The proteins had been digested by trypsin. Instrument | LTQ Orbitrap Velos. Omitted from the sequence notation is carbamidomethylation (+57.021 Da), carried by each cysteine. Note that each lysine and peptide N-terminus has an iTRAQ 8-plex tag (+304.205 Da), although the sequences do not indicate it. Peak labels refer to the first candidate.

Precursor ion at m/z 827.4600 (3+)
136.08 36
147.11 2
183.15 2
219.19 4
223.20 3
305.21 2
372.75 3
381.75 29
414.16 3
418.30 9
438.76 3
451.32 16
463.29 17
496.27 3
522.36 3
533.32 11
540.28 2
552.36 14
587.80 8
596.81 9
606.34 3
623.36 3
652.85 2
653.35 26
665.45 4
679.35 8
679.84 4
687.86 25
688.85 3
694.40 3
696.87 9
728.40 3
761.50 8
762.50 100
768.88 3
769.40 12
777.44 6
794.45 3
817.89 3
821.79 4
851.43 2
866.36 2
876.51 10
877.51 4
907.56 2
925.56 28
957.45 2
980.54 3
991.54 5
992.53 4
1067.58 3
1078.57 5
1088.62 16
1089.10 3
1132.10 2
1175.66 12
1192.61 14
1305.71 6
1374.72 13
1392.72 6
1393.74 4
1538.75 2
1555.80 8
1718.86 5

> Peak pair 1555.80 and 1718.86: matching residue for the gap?
The spacing comes out at 163.06. That corresponds to tyrosine (Y), residue mass 163.06.

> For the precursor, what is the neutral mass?
Take the m/z, subtract 1.00728, multiply what remains by 3, and you get 2479.358 Da.

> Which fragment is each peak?
136.08	Imm-Y
372.75	y4-H2O++
381.75	y4++
414.16	SYY internal
418.30	b1+
451.32	y1+
463.29	y5++
533.32	b2+
552.36	y2+
665.45	y3+
762.50	y4+
777.44	b4+
821.79	p-NH3+++
876.51	b5+
907.56	y5-H2O+
925.56	y5+
991.54	b6+
1078.57	b7+
1088.62	y6+
1175.66	y7+
1192.61	b8+
1305.71	b9+
1374.72	b10-H2O+
1392.72	b10+
1538.75	b11-NH3+
1555.80	b11+
1718.86	b12+

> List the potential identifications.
{"IDPFVDSNLSYYPLTK": 0.99}

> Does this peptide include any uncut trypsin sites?
No, none.